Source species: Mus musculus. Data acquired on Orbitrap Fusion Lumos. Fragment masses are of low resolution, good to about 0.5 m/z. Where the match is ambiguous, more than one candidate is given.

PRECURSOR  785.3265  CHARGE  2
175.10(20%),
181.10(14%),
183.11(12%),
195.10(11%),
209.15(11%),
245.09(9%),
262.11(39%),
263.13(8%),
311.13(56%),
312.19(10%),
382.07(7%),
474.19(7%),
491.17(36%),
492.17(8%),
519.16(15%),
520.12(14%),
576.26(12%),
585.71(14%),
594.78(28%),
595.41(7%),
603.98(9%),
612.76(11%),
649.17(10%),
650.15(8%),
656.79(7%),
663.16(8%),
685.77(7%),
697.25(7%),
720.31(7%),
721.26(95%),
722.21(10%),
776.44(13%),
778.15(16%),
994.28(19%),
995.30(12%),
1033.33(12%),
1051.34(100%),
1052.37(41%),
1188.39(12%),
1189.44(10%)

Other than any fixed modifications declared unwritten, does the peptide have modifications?
Reportable modification: yes; cyclisation to pyroglutamate on the N-terminus.

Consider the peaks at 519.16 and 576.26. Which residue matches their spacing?
The gap amounts to 57.10; the matching residue is glycine (G) at residue mass 57.02.

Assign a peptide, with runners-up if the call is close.
1) [Gln->pyro-Glu]-QAQAHGSEEEEESR - 99%

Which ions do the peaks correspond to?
{"y1": 175.10, "y2": 262.11, "y5": 649.17, "y6": 778.15, "y8": 994.28, "y9": 1051.34, "y10": 1188.39, "y10^2+": 594.78, "b2": 183.11, "b3": 311.13, "b4": 382.07, "b5": 519.16, "b6": 576.26, "b7": 663.16, "y2-NH3": 245.09, "y10-H2O^2+": 585.71, "a5": 491.17, "b10-NH3 or y9-H2O": 1033.33, "precursor-H2O^2+": 776.44, "y8 13C": 995.30, "y9 13C": 1052.37, "y10 13C": 1189.44}

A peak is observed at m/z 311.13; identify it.
At m/z 311.13: b3, corresponding to the first 3 residues (QAQ), charge 1+.

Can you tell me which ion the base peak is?
m/z 1051.34 is identified as y9, representing the last 9 residues (GSEEEEESR), charge 1+.

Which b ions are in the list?
b2, b3, b4, b5, b6 and b7.